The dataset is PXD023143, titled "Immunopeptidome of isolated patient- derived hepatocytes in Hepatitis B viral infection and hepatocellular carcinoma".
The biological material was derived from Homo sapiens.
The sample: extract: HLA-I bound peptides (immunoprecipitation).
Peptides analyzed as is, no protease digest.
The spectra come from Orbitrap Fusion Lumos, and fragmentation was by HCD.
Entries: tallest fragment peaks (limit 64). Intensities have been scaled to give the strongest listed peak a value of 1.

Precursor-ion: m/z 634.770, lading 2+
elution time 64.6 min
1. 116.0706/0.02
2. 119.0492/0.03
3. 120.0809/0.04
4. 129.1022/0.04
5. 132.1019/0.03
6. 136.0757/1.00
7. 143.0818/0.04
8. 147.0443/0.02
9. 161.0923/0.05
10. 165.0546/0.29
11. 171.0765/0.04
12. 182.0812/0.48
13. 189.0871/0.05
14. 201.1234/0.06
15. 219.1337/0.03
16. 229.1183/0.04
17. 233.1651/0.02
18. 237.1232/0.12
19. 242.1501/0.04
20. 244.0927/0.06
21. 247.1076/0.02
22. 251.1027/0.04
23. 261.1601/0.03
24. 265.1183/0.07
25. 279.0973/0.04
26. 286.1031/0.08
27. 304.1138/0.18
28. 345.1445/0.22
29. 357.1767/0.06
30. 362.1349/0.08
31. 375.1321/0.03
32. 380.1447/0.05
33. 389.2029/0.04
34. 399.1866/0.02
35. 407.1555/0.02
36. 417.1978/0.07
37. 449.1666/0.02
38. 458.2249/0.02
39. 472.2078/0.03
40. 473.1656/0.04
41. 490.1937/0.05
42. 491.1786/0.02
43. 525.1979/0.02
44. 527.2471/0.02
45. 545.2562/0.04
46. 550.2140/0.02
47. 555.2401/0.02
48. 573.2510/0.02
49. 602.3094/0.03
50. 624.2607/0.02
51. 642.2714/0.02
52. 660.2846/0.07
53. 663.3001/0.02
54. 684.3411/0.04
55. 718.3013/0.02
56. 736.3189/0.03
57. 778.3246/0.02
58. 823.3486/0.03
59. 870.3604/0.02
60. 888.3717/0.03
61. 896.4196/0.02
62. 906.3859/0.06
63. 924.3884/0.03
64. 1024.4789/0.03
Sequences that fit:
1. STDLQDYTYY (near certain)
Molecular formula: C57H77N11O22
Theoretical neutral mass: 1267.5245 Da
Matched intensity: 74%
Cleavages seen: 8 of 9
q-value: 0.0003
Precursor neutral mass: 1267.525 Da
Order taken from the database: S1-T2
Annotated peaks: 136.0757: Imm-Y; 161.0923: a(2); 171.0765: b(2)-H2O; 182.0812: y(1); 189.0871: b(2); 201.1234: internal DL-CO; 229.1183: internal DL; 237.1232: internal YT-CO; 242.1501: internal LQ; 244.0927: internal QD; 247.1076: internal YT-H2O; 251.1027: internal DY-CO; 265.1183: internal YT; 279.0973: internal DY; 286.1031: b(3)-H2O; 304.1138: b(3); 345.1445: y(2); 357.1767: internal DLQ; 362.1349: internal DYT-H2O; 380.1447: internal DYT; 389.2029: a(4); 399.1866: b(4)-H2O; 407.1555: internal QDY; 417.1978: b(4); 458.2249: internal TDLQ; 527.2471: b(5)-H2O; 545.2562: b(5); 642.2714: b(6)-H2O; 660.2846: b(6); 823.3486: b(7); 906.3859: b(8)-H2O; 924.3884: b(8)